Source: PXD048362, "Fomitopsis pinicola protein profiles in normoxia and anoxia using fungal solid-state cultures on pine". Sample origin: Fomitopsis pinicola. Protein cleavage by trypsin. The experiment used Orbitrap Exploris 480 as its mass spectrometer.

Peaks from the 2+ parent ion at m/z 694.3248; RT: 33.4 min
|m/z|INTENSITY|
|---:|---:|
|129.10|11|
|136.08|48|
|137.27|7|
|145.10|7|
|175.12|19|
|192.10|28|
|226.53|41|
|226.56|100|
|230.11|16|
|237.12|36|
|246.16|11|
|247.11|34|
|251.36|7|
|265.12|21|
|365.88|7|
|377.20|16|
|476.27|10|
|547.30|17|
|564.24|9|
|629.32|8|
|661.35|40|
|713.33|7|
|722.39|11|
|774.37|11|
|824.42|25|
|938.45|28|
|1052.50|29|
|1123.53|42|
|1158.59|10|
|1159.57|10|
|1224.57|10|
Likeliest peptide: YTANNYNAVMAR (0.99)
Chemical formula: C59H90N18O19S
Stretches of unproven order: Y1-T2
Assigned peaks: y1 = 175.12; y2 = 246.16; y3 = 377.20; y4 = 476.27; y5 = 547.30; y6 = 661.35; y7 = 824.42; y8 = 938.45; y9 = 1052.50; y10 = 1123.53; b2 = 265.12; b5 = 564.24; b2-H2O = 247.11; a2 = 237.12; imm Y = 136.08